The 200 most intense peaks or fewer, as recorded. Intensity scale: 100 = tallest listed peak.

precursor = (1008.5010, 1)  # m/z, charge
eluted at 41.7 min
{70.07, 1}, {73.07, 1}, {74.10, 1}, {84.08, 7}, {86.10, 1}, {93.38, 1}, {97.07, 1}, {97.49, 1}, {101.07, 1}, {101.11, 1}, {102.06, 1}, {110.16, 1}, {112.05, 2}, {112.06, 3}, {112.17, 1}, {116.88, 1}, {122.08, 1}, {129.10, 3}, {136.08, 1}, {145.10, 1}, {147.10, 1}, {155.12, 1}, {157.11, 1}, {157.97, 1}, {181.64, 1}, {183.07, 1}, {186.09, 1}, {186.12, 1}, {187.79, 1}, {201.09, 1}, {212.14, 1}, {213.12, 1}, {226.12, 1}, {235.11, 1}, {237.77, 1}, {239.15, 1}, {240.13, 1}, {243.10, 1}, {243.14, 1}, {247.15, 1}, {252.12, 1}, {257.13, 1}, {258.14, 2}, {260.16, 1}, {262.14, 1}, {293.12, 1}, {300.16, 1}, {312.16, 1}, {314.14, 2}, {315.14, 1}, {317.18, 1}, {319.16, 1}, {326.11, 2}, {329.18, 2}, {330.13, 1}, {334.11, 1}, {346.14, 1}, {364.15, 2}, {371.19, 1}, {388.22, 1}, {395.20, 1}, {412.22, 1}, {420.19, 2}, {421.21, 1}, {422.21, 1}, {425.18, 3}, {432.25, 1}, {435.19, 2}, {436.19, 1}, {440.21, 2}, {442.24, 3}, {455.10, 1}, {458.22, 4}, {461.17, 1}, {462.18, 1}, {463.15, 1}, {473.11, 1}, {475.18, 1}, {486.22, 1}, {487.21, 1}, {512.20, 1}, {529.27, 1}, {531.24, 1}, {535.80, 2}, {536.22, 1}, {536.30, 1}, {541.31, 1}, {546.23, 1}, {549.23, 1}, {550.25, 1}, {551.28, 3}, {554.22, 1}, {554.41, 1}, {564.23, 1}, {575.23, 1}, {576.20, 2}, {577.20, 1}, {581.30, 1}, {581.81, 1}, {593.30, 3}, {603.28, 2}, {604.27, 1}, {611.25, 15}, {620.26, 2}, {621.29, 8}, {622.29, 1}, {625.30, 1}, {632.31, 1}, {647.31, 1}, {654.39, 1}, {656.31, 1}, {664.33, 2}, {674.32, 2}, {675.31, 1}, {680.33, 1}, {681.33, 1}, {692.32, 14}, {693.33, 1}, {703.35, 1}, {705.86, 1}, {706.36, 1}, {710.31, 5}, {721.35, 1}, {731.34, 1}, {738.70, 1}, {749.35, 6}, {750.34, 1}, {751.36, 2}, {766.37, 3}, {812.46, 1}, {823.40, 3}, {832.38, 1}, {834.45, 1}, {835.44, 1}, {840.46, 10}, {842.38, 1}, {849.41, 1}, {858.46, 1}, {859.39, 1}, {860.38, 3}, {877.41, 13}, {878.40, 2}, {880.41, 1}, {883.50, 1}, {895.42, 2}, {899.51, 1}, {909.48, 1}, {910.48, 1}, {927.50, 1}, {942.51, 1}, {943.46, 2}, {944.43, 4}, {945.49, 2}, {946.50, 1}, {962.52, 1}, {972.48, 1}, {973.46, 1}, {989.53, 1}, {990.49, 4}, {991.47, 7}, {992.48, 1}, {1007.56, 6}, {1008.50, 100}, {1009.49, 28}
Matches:
1. KEAEYAGQL | near certain
Mods: none
Monoisotopic mass: 1007.4924 Da
Protein match: Ski-like protein (SKIL, P12757)
Protein positions: 625-633
Organism: Homo sapiens
Precursor neutral mass: 1007.494 Da
Order not shown by the fragments: none
Peak labels: precursor at 1008.50; b_6 at 692.32; b_8 at 877.41; b_5 at 621.29; precursor-NH3 at 991.47; imm(K-NH3) at 84.08; b_7 at 749.35; precursor-H2O at 990.49; b_4 at 458.22; b_8-NH3 at 860.38; y_5 at 551.28; b_6-H2O at 674.32; internal AEYA at 435.19; b_5-H2O at 603.28; b_4-H2O at 440.21; internal AEY at 364.15; y_7 at 751.36; internal YAGQ at 420.19; b_3 at 329.18; b_2 at 258.14; imm(L/I) at 86.10; b_6 isotope at 693.33; imm(Y) at 136.08; b_8-H2O at 859.39; internal AGQ at 257.13; y_3 at 317.18; precursor-NH3 isotope at 992.48; a_7 at 721.35; internal EAE at 330.13; b_5 isotope at 622.29; y_8 at 880.41; y_6 at 680.33; y_4 at 388.22; y_4-NH3 at 371.19; y_2 at 260.16; b_5-NH3 at 604.27; a_8 at 849.41; b_7-H2O at 731.34; internal AEYA isotope at 436.19; imm(E) at 102.06; b_7 isotope at 750.34; y_6 isotope at 681.33; internal AEY-H2O at 346.14; imm(Q) at 101.07; a_1 at 101.11

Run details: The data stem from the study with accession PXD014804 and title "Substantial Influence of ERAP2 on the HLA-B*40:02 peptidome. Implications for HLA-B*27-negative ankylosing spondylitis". The specimen is from Homo sapiens. The sample: strain: HMy2.C1R transfected with HLA-B*40:02; material: B lymphoblastoid cells; extract: HLA class I-bound peptides (W6/32 immunoaffinity, acid elution). The peptides were not produced by a protease digestion step. Acquired on Q Exactive with HCD.